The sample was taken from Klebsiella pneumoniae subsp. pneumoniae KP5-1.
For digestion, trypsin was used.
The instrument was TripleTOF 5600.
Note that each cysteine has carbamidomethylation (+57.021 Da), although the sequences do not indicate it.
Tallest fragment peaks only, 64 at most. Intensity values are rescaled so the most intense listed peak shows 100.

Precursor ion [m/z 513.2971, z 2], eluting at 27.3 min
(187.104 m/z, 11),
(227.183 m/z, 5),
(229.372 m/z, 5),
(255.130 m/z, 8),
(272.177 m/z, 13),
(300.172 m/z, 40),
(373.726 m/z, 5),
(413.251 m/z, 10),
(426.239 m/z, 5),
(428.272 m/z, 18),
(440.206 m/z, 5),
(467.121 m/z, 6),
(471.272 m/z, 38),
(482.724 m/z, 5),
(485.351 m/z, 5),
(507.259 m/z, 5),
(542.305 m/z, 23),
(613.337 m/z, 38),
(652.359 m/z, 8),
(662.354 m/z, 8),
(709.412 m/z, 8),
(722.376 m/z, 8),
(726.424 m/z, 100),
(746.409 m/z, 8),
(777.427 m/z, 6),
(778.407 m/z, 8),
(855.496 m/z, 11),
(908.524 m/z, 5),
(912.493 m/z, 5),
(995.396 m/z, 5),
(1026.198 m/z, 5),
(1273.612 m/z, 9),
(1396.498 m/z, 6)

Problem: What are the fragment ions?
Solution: y_4 471.272; y_5 542.305; y_6 613.337; y_7 726.424; y_8 912.493; b_2 300.172; b_3 413.251; b_6 652.359; y_7-17 709.412; a_2 272.177

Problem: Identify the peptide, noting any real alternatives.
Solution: LWLAAPAQR (prob. 99%)

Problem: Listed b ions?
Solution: b2, b3 and b6.

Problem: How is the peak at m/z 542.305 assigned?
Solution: The m/z 542.305 peak is y_5, meaning the last 5 residues (APAQR), charge 1+.

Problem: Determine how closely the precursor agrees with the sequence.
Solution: The m/z should be 513.2982 in theory, so the error is -2.1 ppm.

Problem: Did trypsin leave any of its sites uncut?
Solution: Zero missed sites.